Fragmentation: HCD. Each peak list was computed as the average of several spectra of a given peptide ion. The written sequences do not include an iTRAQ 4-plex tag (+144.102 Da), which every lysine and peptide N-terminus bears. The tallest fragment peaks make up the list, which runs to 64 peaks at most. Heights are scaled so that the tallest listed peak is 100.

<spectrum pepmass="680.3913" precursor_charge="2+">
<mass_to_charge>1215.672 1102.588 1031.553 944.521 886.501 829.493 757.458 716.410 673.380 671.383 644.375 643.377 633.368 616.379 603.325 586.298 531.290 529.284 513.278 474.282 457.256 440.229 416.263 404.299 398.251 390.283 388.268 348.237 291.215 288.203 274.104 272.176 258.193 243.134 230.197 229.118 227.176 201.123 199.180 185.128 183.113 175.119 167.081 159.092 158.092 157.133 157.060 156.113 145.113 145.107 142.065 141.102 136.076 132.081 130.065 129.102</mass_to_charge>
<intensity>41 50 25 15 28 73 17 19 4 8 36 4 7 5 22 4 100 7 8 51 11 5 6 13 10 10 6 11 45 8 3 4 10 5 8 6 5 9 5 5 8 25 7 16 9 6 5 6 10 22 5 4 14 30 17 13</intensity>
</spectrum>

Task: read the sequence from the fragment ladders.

Precursor: m/z 680.3913; charge: 2+; neutral mass: 1358.768 Da.

y fragments, read from the C-terminus, starting with one water and one proton (19.018):
y1 175.119: +156.101 = R
y2 288.203: +113.084 = L/I
y3 474.282: +186.079 = W
y4 603.325: +129.043 = E
y5 716.410: +113.085 = L/I
y6 829.493: +113.083 = L/I
y7 944.521: +115.028 = D
y8 1031.553: +87.032 = S
y9 1102.588: +71.035 = A
Remaining mass between the last y ion and MH+: 257.19 = L/I with the terminal +144.10

From the N-terminus, the b series, with one proton (1.007) as its origin:
b1 258.193: +257.186 = L/I with the terminal +144.10
b3 416.263: +158.070 = a gap that fits A + S, or G + T (order open)
b4 531.290: +115.027 = D
b5 644.375: +113.085 = L/I
b6 757.458: +113.083 = L/I
b7 886.501: +129.043 = E
Last b ion to whole peptide (MH+, less water): 455.26 = a gap that this step does not resolve

The sequence assigned to this spectrum is LASDLLEWIR, and its computed mass is 1358.768 Da. These steps cannot tell L from I.

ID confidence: firm, 99%
Ion assignments:
- 531.290: b4
- 829.493: y6
- 474.282: y3
- 1102.588: y9
- 644.375: b5
- 886.501: b7
- 1031.553: y8
- 175.119: y1
- 145.107: tag ion
- 603.325: y4
- 716.410: y5
- 757.458: b6
- 159.092: W immonium
- 944.521: y7
- 457.256: y3-NH3
- 398.251: b3-H2O
- 258.193: b1
- 201.123: int DL-CO
- 158.092: y1-NH3
- 671.383: prec-H2O 2+
- 230.197: a1
- 513.278: b4-H2O
- 288.203: y2
- 388.268: a3
- 416.263: b3
- 229.118: int DL
- 199.180: int LL-CO
- 243.134: int LE
- 227.176: int LL
- 616.379: a5
- 586.298: y4-NH3
- 274.104: int ASD